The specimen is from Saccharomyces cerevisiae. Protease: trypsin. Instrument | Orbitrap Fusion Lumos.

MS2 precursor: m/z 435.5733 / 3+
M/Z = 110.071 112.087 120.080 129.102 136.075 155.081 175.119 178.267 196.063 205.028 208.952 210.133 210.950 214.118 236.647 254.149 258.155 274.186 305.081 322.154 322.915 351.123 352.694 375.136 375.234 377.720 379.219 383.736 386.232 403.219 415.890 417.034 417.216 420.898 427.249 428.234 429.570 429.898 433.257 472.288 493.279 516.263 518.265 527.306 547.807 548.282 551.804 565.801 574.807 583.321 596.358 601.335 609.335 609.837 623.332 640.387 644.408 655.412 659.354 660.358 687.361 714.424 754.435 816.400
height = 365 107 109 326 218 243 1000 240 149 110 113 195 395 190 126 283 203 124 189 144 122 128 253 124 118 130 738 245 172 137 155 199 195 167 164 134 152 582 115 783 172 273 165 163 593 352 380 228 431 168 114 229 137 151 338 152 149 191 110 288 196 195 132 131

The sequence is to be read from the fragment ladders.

Precursor neutral mass is 1303.698 Da (m/z 435.5733, charge state 3+).

Beginning at water plus a proton (19.018), read the y ions from the C-terminus:
y1 175.119: +156.101 = R
y2 274.186: +99.067 = V
y3 375.234: +101.048 = T
y4 472.288: +97.054 = P
y5 601.335: +129.047 = E
Remainder from the last y ion to MH+: 703.37 = a gap (residues unknown)

b ladder, starting at 1.007 for a proton, read from the N-terminus:
b? 433.257: +432.250 = a gap (residues unknown)
b? 548.282: +115.025 = D

Across the two ladders, b 548.282 to the complement of y 601.335: 156.10 = R

Putting the steps together: [432.250]DREPTVR. This is not a full sequence.

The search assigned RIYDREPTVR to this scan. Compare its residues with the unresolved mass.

The gap of 432.250 is RIY, calculated 432.249.
The peptide's calculated mass is 1303.700 Da.

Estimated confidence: 99%
Peak assignments: 112.09 = R-NH3 immonium, 136.08 = Y immonium, 175.12 = y1+, 236.65 = y4++, 274.19 = y2+, 352.69 = b5++, 375.23 = y3+, 379.22 = y6++, 417.22 = b6++, 429.57 = prec-H2O+++, 429.90 = prec-NH3+++, 433.26 = b3+, 472.29 = y4+, 516.26 = b8++, 518.27 = y8++, 548.28 = b4+, 565.80 = b9++, 574.81 = y9++, 583.32 = y5-H2O+, 601.34 = y5+, 687.36 = b5-NH3+, 816.40 = b6-NH3+